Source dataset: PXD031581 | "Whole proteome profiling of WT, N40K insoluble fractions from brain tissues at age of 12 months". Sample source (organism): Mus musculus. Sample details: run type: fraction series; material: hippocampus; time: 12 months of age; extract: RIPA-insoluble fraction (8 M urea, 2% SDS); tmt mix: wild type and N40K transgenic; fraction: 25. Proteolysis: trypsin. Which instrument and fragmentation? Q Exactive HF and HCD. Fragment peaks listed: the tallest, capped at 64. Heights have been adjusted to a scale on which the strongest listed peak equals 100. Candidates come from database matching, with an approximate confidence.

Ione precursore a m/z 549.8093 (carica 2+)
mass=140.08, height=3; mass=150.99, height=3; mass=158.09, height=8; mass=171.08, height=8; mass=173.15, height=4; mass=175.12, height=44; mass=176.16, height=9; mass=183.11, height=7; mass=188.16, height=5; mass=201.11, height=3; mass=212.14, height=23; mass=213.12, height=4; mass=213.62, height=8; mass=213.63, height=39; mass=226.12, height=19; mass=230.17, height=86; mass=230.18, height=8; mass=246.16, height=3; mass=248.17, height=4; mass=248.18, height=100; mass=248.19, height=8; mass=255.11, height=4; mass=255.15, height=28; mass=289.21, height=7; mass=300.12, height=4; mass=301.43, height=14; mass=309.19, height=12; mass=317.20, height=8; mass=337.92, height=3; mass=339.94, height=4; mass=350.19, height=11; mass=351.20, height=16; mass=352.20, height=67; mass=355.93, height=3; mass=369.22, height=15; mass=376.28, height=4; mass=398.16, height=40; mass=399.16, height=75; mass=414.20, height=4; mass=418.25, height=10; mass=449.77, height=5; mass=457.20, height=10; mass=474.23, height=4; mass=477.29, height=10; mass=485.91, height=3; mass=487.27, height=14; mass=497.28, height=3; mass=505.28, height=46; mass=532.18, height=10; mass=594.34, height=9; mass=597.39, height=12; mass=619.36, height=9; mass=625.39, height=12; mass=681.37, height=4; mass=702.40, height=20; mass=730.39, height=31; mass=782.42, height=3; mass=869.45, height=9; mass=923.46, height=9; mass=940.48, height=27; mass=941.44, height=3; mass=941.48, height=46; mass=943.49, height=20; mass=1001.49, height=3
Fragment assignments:
- y1, 175.12
- y3, 369.22
- y4, 497.28
- y5, 594.34
- y6, 681.37
- y7, 782.42
- b1, 317.20
- b2, 418.25
- b3, 505.28
- b5, 730.39
- y1-NH3, 158.09
- y2-NH3, 255.15
- y3-NH3, 352.20
- b3-H2O, 487.27
- a1, 289.21
- a3, 477.29
- a5, 702.40
- internal TSPQ, 414.20
- intact tag, 230.17
Putative peptide: [TMT6plex]-STSPQPPR (high, 99%)
PTMs: a TMT 6/10/11-plex tag on the N-terminus
Chemical formula: C44[13C]4H80N13[15N]O15
Calculated mass: 1097.6032 Da
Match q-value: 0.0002
From protein: Transcription factor HIVEP2 (Hivep2, Q3UHF7)
Position in protein: 1919-1926
Taxon: Mus musculus
Residues whose order the peaks leave open: none